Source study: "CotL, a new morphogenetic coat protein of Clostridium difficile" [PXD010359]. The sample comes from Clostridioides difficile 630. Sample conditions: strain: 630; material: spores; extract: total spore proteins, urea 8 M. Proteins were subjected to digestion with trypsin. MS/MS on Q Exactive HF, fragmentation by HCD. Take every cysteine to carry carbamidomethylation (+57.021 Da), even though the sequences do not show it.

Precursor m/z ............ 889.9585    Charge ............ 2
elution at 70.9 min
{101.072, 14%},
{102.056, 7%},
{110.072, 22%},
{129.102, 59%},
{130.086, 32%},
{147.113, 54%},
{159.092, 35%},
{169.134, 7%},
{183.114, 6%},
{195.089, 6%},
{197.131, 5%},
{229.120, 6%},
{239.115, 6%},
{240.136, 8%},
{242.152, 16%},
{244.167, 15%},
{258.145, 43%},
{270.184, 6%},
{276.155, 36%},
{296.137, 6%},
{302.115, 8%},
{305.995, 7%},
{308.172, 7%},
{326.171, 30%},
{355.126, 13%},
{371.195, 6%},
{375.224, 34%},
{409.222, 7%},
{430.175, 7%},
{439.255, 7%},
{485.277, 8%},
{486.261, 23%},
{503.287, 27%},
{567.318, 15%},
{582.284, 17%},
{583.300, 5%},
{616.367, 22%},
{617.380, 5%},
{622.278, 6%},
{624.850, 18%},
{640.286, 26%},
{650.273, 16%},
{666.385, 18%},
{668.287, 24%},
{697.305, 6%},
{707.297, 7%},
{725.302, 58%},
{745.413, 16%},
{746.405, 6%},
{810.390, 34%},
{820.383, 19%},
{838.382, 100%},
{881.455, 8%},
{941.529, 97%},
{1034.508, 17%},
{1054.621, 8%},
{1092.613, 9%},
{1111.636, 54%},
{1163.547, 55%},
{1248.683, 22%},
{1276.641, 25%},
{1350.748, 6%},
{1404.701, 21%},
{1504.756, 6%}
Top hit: AGWDTHGLPVEIQVEK
Confidence: confident, 99%
Theoretical neutral mass: 1777.8999 Da; Share of listed intensity explained: 93%; Backbone bonds with an ion: 11 of 15; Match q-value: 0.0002; Species: Clostridioides difficile; Order not shown by the fragments: A1-D4, P9-V10
Fragment assignments: y1 = 147.113, y2 = 276.155, y3 = 375.224, y4 = 503.287, y5 = 616.367, y6 = 745.413, y8 = 941.529, y9 = 1054.621, y10 = 1111.636, y11 = 1248.683, y11^2 = 624.850, b4 = 430.175, b6 = 668.287, b7 = 725.302, b8 = 838.382, b10 = 1034.508, b11 = 1163.547, b11^2 = 582.284, b12 = 1276.641, b13 = 1404.701, y1-18 = 129.102, y1-17 = 130.086, y2-18 = 258.145, y4-18 = 485.277, y4-17 = 486.261, b6-18 = 650.273, b7-18 = 707.297, b8-18 = 820.383, a2 = 101.072, a6 = 640.286, a7 = 697.305, a8 = 810.390, precursor-17^2 = 881.455, internal PV-28 = 169.134, internal HG = 195.089, internal PV = 197.131, internal VE = 229.120, internal TH = 239.115, internal IQ = 242.152, internal THG = 296.137, internal WD = 302.115, internal HGL = 308.172, internal PVE = 326.171, internal EIQ = 371.195, internal THGL = 409.222, internal LPVE = 439.255, internal PVEIQ = 567.318, internal PVEIQV = 666.385, immonium E = 102.056, immonium H = 110.072, immonium W = 159.092